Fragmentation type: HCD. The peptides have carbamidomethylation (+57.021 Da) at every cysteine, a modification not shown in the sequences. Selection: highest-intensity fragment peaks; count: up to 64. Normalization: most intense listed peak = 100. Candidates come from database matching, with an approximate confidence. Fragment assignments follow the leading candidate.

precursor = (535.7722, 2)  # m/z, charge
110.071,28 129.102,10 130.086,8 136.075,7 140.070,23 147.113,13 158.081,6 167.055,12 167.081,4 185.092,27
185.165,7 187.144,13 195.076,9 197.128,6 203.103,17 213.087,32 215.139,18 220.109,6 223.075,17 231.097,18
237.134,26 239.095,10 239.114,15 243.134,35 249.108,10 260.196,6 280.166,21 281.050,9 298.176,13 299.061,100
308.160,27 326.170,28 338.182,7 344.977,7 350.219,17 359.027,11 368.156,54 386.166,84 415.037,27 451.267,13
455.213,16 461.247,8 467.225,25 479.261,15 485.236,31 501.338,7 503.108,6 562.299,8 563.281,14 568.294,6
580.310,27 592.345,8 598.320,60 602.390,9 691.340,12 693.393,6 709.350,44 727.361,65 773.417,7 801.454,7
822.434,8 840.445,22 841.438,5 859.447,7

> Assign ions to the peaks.
y2 249.11
y3 386.17
y4 485.24
y5 598.32
y6 727.36
y7 840.45
b2 231.10
b7 822.43
y3-H2O 368.16
y4-H2O 467.23
y5-H2O 580.31
y6-H2O 709.35
b2-H2O 213.09
b3-H2O 326.17
b4-H2O 455.21
b5-H2O 568.29
a2 203.10
int(TI-CO) 187.14
int(TI-H2O) 197.13
int(TI) 215.14
int(VH) 237.13
int(HT) 239.11
int(IE) 243.13
int(VHT) 338.18
int(LVH) 350.22
int(LVHT) 451.27
int(ELVH) 479.26
immonium H 110.07

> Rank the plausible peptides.
ETIELVHTE [firm]

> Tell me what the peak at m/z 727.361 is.
The identity of the m/z 727.361 peak is y6: the last 6 residues (ELVHTE), charge 1+.